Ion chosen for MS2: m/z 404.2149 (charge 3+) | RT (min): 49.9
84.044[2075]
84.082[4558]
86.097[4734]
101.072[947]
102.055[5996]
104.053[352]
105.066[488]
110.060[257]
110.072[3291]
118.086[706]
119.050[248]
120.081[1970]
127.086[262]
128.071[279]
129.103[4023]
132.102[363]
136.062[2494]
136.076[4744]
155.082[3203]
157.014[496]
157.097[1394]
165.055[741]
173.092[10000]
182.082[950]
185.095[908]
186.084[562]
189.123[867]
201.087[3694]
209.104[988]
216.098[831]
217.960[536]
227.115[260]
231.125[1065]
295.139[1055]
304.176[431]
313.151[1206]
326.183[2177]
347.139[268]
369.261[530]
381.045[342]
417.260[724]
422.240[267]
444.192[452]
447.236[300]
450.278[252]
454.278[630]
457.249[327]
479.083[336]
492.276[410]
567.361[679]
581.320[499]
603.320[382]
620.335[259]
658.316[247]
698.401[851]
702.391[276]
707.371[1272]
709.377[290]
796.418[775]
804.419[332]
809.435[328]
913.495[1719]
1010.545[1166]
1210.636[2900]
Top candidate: AEPSQMLKHAV
Assignment confidence: 99%
Mods: none
Calculated mass: 1209.6176 Da
Cleavages seen: 8 of 10
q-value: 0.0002
From protein: Catenin beta-1 (CTNNB1, P35222)
Protein's organism: Homo sapiens
Order taken from the database: A1-E2, S4-Q5
Peak identities:
84.044[2075] imm(E-H2O)
84.082[4558] imm(K-NH3)
86.097[4734] imm(L/I)
101.072[947] imm(Q)
102.055[5996] imm(E)
104.053[352] imm(M)
105.066[488] none
110.060[257] none
110.072[3291] imm(H)
118.086[706] y1
119.050[248] none
120.081[1970] none
127.086[262] none
128.071[279] none
129.103[4023] none
132.102[363] none
136.062[2494] none
136.076[4744] none
155.082[3203] none
157.014[496] none
157.097[1394] none
165.055[741] none
173.092[10000] a2
182.082[950] none
185.095[908] none
186.084[562] none
189.123[867] y2
201.087[3694] b2
209.104[988] none
216.098[831] none
217.960[536] none
227.115[260] none
231.125[1065] none
295.139[1055] internal-PSQ-H2O
304.176[431] none
313.151[1206] internal-PSQ
326.183[2177] y3
347.139[268] internal-SQM
369.261[530] none
381.045[342] none
417.260[724] none
422.240[267] none
444.192[452] internal-PSQM
447.236[300] none
450.278[252] none
454.278[630] y4
457.249[327] y8++
479.083[336] none
492.276[410] none
567.361[679] y5
581.320[499] none
603.320[382] none
620.335[259] none
658.316[247] none
698.401[851] y6
702.391[276] none
707.371[1272] none
709.377[290] none
796.418[775] none
804.419[332] none
809.435[328] y7-NH3
913.495[1719] y8
1010.545[1166] y9
1210.636[2900] none

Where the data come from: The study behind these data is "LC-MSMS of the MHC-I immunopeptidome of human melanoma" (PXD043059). organism=Homo sapiens. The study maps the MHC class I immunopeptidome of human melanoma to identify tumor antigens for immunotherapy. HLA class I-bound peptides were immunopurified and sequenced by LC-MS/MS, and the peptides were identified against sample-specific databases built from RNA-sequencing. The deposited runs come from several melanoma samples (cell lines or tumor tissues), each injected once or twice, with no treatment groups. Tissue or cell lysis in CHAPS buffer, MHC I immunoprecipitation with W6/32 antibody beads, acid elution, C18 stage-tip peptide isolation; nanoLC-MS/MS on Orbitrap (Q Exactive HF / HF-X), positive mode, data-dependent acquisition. The sample: extract: MHC class I immunoprecipitated peptides. No protease digestion was performed before the peptides were measured.